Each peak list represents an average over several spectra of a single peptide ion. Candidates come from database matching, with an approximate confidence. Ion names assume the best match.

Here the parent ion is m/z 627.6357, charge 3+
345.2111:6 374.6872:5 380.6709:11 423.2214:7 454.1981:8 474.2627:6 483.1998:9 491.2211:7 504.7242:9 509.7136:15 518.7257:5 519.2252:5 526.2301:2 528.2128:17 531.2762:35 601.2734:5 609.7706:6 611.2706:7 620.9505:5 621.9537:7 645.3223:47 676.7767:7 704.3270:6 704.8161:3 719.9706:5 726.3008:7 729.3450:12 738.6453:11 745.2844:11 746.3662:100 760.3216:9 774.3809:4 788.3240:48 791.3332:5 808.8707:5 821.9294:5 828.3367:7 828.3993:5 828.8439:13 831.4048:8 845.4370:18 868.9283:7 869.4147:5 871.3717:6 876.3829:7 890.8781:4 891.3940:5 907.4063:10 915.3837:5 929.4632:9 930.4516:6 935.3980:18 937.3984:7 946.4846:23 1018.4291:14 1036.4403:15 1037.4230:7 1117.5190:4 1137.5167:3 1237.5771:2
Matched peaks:
y(4)+	474.2627
y(5)+	531.2762
y(6)+	645.3223
y(7)+	746.3662
y(8)+	845.4370
y(8)++	423.2214
y(9)+	946.4846
b(5)+	528.2128
b(7)+	788.3240
b(8)+	935.3980
b(9)+	1036.4403
b(9)++	518.7257
y(7)-NH3+	729.3450
y(8)-NH3+	828.3993
y(9)-NH3+	929.4632
b(9)-H2O+	1018.4291
b(9)-H2O++	509.7136
b(11)-H2O++	609.7706
b(14)-NH3++	760.3216
a(8)+	907.4063
parent-NH3+++	621.9537
b(9)++ isotope	519.2252
y(9)-NH3+ isotope	930.4516
Interpretation: FDHGAPYFTVTNGEVAR
Confidence: very high, 99%
Modifications: none
Chemical formula: C85H121N23O26
Calculated mass: 1879.8853 Da
Explained intensity: 66%
Backbone bonds with an ion: 8 of 16
Order not shown by the fragments: F1-A5, P6-Y7, E14-R17

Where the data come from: Origin (species): Zea mays. The method of fragmentation was CID.